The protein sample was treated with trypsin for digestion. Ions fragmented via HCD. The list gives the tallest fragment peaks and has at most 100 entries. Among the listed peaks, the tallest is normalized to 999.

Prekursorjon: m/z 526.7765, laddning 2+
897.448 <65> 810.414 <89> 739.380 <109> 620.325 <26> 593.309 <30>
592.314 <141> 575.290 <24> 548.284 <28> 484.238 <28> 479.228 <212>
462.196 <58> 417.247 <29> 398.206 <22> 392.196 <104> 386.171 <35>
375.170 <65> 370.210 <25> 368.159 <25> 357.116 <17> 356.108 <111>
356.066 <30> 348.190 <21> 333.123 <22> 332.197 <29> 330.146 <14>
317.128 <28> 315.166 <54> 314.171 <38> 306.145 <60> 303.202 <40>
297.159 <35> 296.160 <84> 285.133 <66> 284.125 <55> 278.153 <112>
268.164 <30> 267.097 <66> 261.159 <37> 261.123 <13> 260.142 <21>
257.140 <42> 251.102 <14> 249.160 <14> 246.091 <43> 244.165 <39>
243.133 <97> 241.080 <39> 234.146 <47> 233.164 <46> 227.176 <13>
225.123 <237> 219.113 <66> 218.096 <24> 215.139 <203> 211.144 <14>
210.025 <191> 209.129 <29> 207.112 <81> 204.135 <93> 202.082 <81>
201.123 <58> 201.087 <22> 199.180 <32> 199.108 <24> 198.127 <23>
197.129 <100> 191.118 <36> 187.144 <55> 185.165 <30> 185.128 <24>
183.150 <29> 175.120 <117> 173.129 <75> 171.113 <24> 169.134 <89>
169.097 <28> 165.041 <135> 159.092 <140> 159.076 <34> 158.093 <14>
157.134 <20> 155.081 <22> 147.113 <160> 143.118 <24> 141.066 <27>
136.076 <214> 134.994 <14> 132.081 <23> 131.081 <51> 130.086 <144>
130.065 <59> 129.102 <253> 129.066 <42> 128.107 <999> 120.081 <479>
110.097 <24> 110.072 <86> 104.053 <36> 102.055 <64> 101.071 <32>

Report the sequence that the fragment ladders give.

The neutral mass calculated from the precursor m/z 526.7765 and charge 2+ is 1051.538 Da.

y series from the C-terminal end, starting value H2O + H+ (19.018):
y1 147.113: +128.095 = K
y2 278.153: +131.040 = M
y3 392.196: +114.043 = N
y4 479.228: +87.032 = S
y5 592.314: +113.086 = L/I
y6 739.380: +147.066 = F
y7 810.414: +71.034 = A
y8 897.448: +87.034 = S
End of the y ladder to MH+: 155.10 = L/I with the terminal +42.01

b fragments, read from the N-terminus, starting with one proton (1.007):
b2 243.133: +242.126 = possibly E + L/I, or K + N (order not shown)
b3 314.171: +71.038 = A

The sequence assigned to this spectrum is [Acetyl]-LSAFLSNMK, and its computed mass is 1051.537 Da. The masses do not tell L from I, so that choice is not read from the ladders.

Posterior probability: 99%
Explained peaks: y1 at 147.113; y2 at 278.153; y3 at 392.196; y4 at 479.228; y5 at 592.314; y6 at 739.380; y7 at 810.414; y8 at 897.448; b2 at 243.133; b3 at 314.171; y1-H2O at 129.102; y1-NH3 at 130.086; y2-H2O at 260.142; y3-NH3 at 375.170; y5-NH3 at 575.290; b2-H2O at 225.123; b3-H2O at 296.160; a1 at 128.107; a2 at 215.139; int SA-CO at 131.081; int SA-H2O at 141.066; int SA at 159.076; int LS-CO at 173.129; int AF-CO at 191.118; int LS at 201.123; int SN at 202.082; int NM-CO at 218.096; int AF at 219.113; int FL-CO at 233.164; int NM at 246.091; int FL at 261.159; int SAF at 306.145; int LSN at 315.166; int AFL at 332.197; int SNM at 333.123; int FLS at 348.190; imm(M) at 104.053; imm(F) at 120.081